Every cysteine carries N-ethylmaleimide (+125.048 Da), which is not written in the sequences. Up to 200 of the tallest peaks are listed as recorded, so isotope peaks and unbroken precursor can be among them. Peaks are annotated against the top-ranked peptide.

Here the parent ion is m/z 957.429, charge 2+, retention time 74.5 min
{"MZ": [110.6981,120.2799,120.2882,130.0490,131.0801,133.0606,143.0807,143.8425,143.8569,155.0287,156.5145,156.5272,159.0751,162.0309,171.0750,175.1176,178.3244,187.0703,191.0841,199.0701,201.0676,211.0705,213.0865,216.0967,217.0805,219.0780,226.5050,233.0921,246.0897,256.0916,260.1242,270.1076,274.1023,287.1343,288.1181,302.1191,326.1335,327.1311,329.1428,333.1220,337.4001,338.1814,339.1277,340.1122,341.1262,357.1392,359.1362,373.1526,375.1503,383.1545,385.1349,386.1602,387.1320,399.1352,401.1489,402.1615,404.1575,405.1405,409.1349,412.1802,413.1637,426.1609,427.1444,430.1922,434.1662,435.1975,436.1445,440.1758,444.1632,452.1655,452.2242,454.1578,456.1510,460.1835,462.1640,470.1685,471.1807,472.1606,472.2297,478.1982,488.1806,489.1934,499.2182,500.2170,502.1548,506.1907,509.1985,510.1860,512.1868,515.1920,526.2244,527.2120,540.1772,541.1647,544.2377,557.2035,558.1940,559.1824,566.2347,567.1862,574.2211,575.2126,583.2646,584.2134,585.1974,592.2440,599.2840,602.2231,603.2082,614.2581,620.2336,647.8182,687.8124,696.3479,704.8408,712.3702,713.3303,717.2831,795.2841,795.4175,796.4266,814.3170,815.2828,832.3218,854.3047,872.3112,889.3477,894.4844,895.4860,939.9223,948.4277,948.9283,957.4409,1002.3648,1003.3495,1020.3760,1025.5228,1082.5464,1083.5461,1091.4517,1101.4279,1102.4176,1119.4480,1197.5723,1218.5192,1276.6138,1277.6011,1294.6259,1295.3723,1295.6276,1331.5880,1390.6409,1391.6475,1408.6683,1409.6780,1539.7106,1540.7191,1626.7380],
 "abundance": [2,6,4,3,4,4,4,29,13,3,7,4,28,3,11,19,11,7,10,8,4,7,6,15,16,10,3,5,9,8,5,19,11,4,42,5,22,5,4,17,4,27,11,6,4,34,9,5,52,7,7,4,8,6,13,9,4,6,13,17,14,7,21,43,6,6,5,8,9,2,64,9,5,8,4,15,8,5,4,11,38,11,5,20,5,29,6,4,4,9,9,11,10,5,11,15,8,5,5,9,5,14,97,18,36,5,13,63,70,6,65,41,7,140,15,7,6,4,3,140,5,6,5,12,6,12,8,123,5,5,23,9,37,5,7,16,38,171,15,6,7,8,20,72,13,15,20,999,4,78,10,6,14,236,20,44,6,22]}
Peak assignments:
mz,ion
175.1176,y1 +R
338.1814,y2 +Y
452.2242,y3 +N
583.2646,y4 +M
696.3479,y5 +L
795.4175,y6 +V
894.4844,y7 +V
1025.5228,y8 +M
1082.5464,y9 +G
1197.5723,y10 +D
599.2840,y10++
1294.6259,y11 +P
647.8182,y11++
1408.6683,y12 +N
704.8408,y12++
1539.7106,y13 +M
1626.7380,y14 +S
159.0751,b2 +TG
288.1181,b3 +E
375.1503,b4 +S
506.1907,b5 +M
620.2336,b6 +N
717.2831,b7 +P
1020.3760,b10 +DGM
1119.4480,b11 +V
1218.5192,b12 +V
1331.5880,b13 +L
435.1975,y3-NH3
566.2347,y4-NH3
1276.6138,y11-H2O
1277.6011,y11-NH3
1391.6475,y12-NH3
270.1076,b3-H2O
357.1392,b4-H2O
488.1806,b5-H2O
602.2231,b6-H2O
603.2082,b6-NH3
815.2828,b8-NH3
872.3112,b9-NH3
1002.3648,b10-H2O
1003.3495,b10-NH3
1101.4279,b11-H2O
1102.4176,b11-NH3
131.0801,a2
260.1242,a3
478.1982,a5
1091.4517,a11
948.4277,parent-H2O++
187.0703,internal-GE
191.0841,internal-SM-CO
199.0701,internal-ES-H2O
201.0676,internal-SM-H2O
213.0865,internal-PD
217.0805,internal-ES
219.0780,internal-SM
246.0897,internal-MN
256.0916,internal-GES-H2O
274.1023,internal-GES
327.1311,internal-NPD
333.1220,internal-SMN
401.1489,internal-PDGM
405.1405,internal-GESM
462.1640,internal-ESMN
500.2170,internal-PDGMV
796.4266,y6 M+1
895.4860,y7 M+1
948.9283,parent-H2O++ M+1
1083.5461,y9 M+1
1295.6276,y11 M+1
1409.6780,y12 M+1
1540.7191,y13 M+1
Proposed sequence: TGESMNPDGMVVLMNYR - secure, 99%
Formula: C79H128N22O27S3; Monoisotopic mass: 1912.8481 Da; Cleavages seen: 15 of 16; Peptide ends: one end was not made by the enzyme; Stretches of unproven order: T1-G2

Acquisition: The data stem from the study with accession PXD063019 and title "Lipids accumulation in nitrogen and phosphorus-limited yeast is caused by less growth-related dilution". The study covers Yarrowia lipolytica and Rhodotorula toruloides. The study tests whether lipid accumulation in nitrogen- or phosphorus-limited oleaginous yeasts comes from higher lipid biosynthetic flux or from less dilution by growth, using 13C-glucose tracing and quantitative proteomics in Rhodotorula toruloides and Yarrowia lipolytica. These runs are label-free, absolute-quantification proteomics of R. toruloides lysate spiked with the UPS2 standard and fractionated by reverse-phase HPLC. Enzyme used for proteolysis: trypsin. These are HCD spectra.